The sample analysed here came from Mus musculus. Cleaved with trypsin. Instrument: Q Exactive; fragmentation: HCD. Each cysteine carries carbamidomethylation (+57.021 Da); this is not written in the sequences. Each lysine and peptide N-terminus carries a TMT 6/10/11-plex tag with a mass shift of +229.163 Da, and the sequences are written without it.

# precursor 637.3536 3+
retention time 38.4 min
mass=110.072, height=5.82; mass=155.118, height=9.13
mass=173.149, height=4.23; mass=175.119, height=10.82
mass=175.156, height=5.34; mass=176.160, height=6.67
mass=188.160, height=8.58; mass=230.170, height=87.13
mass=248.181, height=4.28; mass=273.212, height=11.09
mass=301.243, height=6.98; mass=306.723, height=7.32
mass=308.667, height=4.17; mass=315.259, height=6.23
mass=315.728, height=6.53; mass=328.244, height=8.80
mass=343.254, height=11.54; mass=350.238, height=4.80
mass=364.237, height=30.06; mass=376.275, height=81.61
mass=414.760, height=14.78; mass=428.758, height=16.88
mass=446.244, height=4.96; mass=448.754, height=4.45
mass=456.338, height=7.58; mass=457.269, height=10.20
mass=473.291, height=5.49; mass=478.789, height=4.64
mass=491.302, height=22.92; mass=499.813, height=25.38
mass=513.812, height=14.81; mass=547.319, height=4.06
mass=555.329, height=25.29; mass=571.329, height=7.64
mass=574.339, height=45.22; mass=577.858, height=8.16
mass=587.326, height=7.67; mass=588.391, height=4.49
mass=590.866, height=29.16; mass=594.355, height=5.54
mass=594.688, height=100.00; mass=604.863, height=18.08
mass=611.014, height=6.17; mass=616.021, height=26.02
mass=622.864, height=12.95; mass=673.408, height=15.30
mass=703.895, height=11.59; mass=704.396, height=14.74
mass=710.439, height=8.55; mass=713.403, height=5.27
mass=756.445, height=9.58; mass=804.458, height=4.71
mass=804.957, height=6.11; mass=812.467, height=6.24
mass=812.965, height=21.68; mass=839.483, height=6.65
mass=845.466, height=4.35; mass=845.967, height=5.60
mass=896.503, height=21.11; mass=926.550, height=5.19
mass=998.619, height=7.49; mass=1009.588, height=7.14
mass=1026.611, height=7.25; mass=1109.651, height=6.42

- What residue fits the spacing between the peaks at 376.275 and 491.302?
  The difference is 115.027, which corresponds to aspartate (D), residue mass 115.027.

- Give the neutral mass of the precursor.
  1909.039 Da = 3 × (m/z − 1.00728).

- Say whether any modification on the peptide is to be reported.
  Yes, the peptide carries oxidation on M8 and oxidation on M10.

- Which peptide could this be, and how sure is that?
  {"LIRDEGLM[Oxidation]VM[Oxidation]DK": 0.99}

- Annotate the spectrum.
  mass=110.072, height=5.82 ?; mass=155.118, height=9.13 ?
mass=173.149, height=4.23 ?; mass=175.119, height=10.82 ?
mass=175.156, height=5.34 ?; mass=176.160, height=6.67 ?
mass=188.160, height=8.58 ?; mass=230.170, height=87.13 intact tag
mass=248.181, height=4.28 ?; mass=273.212, height=11.09 ?
mass=301.243, height=6.98 ?; mass=306.723, height=7.32 b3 2+
mass=308.667, height=4.17 ?; mass=315.259, height=6.23 a1
mass=315.728, height=6.53 ?; mass=328.244, height=8.80 ?
mass=343.254, height=11.54 b1; mass=350.238, height=4.80 ?
mass=364.237, height=30.06 b4 2+; mass=376.275, height=81.61 y1
mass=414.760, height=14.78 ?; mass=428.758, height=16.88 b5 2+
mass=446.244, height=4.96 ?; mass=448.754, height=4.45 b6-NH3 2+
mass=456.338, height=7.58 b2; mass=457.269, height=10.20 b6 2+
mass=473.291, height=5.49 y2-H2O; mass=478.789, height=4.64 ?
mass=491.302, height=22.92 y2; mass=499.813, height=25.38 ?
mass=513.812, height=14.81 b7 2+; mass=547.319, height=4.06 ?
mass=555.329, height=25.29 ?; mass=571.329, height=7.64 ?
mass=574.339, height=45.22 y3-CH4SO; mass=577.858, height=8.16 ?
mass=587.326, height=7.67 b8 2+; mass=588.391, height=4.49 ?
mass=590.866, height=29.16 ?; mass=594.355, height=5.54 ?
mass=594.688, height=100.00 ?; mass=604.863, height=18.08 ?
mass=611.014, height=6.17 ?; mass=616.021, height=26.02 prec-CH4SO 3+
mass=622.864, height=12.95 ?; mass=673.408, height=15.30 y4-CH4SO
mass=703.895, height=11.59 ?; mass=704.396, height=14.74 ?
mass=710.439, height=8.55 b4-NH3; mass=713.403, height=5.27 ?
mass=756.445, height=9.58 ?; mass=804.458, height=4.71 ?
mass=804.957, height=6.11 ?; mass=812.467, height=6.24 ?
mass=812.965, height=21.68 ?; mass=839.483, height=6.65 b5-NH3
mass=845.466, height=4.35 ?; mass=845.967, height=5.60 ?
mass=896.503, height=21.11 b6-NH3; mass=926.550, height=5.19 ?
mass=998.619, height=7.49 a7; mass=1009.588, height=7.14 b7-NH3
mass=1026.611, height=7.25 b7; mass=1109.651, height=6.42 b8-CH4SO

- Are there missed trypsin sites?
  The peptide has 1, after R3.

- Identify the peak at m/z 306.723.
  At m/z 306.723 the ion is b3 2+, which denotes the first 3 residues (LIR), charge 2+.